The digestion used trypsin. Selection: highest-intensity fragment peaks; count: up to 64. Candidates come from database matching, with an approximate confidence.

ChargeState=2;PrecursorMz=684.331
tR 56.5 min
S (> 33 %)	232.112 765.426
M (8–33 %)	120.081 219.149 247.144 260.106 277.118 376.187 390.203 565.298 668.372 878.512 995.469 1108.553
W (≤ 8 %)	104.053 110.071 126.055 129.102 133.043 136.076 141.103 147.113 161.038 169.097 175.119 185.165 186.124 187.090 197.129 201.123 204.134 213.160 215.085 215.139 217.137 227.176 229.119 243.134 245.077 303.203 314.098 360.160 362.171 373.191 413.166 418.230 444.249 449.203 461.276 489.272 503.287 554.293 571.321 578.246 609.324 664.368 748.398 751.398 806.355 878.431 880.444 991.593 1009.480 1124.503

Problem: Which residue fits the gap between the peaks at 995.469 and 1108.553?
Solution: Observed 113.084, residue mass 113.084, matched to leucine or isoleucine (L/I).

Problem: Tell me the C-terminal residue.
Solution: K = lysine.

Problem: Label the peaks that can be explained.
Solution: {"y1+": 147.113, "y2+": 204.134, "y3+": 303.203, "y4+": 418.230, "y5+": 565.298, "y6+": 664.368, "y7+": 751.398, "y8+": 880.444, "y9+": 995.469, "y10+": 1108.553, "b2+": 260.106, "b3+": 373.191, "y1-H2O+": 129.102, "y2-H2O+": 186.124, "a1+": 133.043, "a2+": 232.112, "internal VFD": 362.171, "internal SVFD": 449.203, "imm(F)": 120.081}

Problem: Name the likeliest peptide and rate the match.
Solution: C[Carbamidomethyl]VIDESVFDVGK - 0.99
Further peaks fit a co-eluting peptide: VFEILPPPPTTR (2+), giving y1+ 175.119, b2+ 247.144, b3+ 376.187, b4+ 489.272, y5+ 571.321, y6+ 668.372, y7+ 765.426, y8+ 878.512, y9+ 991.593